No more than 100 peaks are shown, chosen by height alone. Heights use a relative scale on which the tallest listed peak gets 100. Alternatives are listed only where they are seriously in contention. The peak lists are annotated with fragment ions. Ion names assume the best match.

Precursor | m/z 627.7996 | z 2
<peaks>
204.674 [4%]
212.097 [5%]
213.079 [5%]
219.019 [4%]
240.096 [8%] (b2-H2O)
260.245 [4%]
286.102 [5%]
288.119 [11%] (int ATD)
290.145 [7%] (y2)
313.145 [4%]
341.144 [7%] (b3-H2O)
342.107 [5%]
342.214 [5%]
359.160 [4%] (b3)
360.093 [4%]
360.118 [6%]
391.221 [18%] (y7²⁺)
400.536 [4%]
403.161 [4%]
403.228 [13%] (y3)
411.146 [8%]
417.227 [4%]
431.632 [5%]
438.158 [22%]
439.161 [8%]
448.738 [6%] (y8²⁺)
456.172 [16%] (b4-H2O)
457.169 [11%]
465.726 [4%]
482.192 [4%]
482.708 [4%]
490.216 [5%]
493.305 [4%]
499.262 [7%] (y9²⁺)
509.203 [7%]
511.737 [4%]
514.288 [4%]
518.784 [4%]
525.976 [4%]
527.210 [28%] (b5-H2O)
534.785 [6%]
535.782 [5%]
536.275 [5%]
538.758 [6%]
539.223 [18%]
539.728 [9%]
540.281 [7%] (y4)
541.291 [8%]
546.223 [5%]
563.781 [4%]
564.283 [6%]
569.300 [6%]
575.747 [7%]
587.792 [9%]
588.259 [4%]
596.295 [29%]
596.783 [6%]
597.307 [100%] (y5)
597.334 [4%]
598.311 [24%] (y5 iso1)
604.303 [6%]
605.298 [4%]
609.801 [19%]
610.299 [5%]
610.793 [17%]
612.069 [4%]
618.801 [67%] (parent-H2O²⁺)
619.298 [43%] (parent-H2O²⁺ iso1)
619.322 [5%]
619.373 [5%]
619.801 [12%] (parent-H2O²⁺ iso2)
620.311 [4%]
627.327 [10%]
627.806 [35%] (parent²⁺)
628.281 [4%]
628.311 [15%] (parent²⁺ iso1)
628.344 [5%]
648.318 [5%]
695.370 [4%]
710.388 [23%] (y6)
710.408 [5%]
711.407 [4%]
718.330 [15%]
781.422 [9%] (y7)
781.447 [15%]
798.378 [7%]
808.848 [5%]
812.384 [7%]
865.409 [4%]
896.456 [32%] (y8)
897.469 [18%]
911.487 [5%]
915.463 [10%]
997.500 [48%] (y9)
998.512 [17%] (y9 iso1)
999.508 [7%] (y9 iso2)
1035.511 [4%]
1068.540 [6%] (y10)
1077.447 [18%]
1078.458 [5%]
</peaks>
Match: [Carbamidomethyl]-EATDAIGHLDR (confidence 80%); else E[Carbamidomethyl]ATDAIGHLDR (confidence 5%)
Protein: Interleukin enhancer-binding factor 3 (ILF3, Q12906); Protein positions: 298-308; Species: Homo sapiens; Neutral mass: 1253.585 Da

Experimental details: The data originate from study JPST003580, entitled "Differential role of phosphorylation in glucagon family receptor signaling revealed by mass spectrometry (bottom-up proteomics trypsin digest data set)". organism=Homo sapiens. Enzyme: trypsin.